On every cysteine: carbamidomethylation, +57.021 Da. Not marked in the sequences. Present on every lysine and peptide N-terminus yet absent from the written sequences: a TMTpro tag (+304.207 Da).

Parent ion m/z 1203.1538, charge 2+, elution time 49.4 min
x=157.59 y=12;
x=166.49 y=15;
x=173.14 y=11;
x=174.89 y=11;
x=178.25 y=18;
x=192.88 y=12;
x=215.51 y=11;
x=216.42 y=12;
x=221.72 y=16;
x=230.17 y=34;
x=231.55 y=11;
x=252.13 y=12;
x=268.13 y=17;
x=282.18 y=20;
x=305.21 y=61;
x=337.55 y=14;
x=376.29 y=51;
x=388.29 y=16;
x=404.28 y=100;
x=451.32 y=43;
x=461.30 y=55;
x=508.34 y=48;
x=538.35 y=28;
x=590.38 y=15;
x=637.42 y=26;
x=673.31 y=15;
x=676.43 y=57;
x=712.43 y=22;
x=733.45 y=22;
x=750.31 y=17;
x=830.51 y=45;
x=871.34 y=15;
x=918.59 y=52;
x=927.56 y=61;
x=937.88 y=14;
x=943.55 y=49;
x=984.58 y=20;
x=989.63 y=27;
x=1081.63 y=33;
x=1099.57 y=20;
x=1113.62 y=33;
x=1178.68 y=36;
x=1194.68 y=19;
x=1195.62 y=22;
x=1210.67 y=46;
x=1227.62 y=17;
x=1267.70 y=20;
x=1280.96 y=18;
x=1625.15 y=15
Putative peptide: VGPPGPSGNAGPP(+15.99)GP(+15.99)PGPAGK - very weak, 20%; or VGPP(+15.99)GP(+15.99)SGNAGPPGPPGPAGK - very weak, 15%; or VGPPGPSGNAGP(+15.99)P(+15.99)GPPGPAGK - very weak, 15%; or VGP(+15.99)P(+15.99)GPSGNAGPPGPPGPAGK - very weak, 15%; or something else - very weak, 35%
Fragment annotation for the leading candidate: y1 at 451.32, y2 at 508.34, y4 at 676.43, y5 at 733.45, y6 at 830.51, y7 at 943.55, y9 at 1113.62, y10 at 1210.67, y11 at 1267.70, b1 at 404.28, b2 at 461.30, b5 at 712.43, a1 at 376.29, int. GPP at 252.13, int. GPP(+15.99) at 268.13, whole tag at 305.21

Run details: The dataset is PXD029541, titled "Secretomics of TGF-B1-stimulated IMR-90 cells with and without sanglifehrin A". Sample origin: Homo sapiens. The proteins underwent trypsin digestion.